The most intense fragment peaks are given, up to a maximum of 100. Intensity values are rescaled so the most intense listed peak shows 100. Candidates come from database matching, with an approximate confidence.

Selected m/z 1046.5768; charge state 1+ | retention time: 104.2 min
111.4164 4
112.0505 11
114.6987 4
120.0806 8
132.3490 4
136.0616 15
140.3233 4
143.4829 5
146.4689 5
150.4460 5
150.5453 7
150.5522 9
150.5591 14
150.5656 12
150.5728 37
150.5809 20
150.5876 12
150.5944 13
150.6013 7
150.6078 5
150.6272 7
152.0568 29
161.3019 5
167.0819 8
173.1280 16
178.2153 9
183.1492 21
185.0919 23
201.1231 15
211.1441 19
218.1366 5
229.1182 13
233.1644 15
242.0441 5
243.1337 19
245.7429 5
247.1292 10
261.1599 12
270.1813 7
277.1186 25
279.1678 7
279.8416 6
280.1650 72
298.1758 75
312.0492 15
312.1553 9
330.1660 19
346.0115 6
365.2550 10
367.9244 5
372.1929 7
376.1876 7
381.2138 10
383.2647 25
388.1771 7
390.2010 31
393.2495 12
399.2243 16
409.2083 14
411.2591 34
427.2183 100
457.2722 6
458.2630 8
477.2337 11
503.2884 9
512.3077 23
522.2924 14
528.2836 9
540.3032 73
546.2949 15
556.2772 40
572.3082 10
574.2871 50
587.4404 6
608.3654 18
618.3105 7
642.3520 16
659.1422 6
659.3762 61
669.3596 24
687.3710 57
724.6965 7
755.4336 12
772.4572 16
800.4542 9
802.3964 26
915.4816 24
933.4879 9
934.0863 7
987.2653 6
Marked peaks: {"int. PSLE": 427.22, "b3": 298.18, "b5": 540.30, "a6": 659.38, "b6": 687.37, "int. PSLEF": 574.29, "b4": 411.26, "int. LEF": 390.20, "a4": 383.26, "b8": 915.48, "b6-H2O": 669.36, "a5": 512.31, "a2": 183.15, "b2": 211.14, "int. SLE": 330.17, "a7": 772.46, "b5-H2O": 522.29, "y2-H2O": 229.12, "b4-H2O": 393.25, "int. SLEF": 477.23, "y2": 247.13, "b7": 800.45, "int. SLE-H2O": 312.16, "y8": 933.49, "int. LEFL": 503.29, "Imm-F": 120.08, "int. FLD": 376.19, "y5-H2O": 618.31, "a3": 270.18, "int. LEF-H2O": 372.19}
Putative peptide: LPSLEFLDL
Reliability: 0.99
Runners-up: none found
Modifications: none | Chemical formula: C50H79N9O15 | Explained intensity: 51% | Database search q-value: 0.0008 | Species: Homo sapiens | Precursor neutral mass: 1045.570 Da

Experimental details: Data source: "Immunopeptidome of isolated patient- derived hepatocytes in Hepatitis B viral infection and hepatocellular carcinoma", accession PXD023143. The sample is from Homo sapiens. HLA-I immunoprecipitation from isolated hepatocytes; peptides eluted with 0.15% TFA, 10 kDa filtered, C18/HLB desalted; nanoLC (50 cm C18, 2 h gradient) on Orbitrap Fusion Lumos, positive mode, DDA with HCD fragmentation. Sample details: extract: HLA-I bound peptides (immunoprecipitation). Protease digestion: not performed. Instrument: Orbitrap Fusion Lumos; fragmentation: HCD.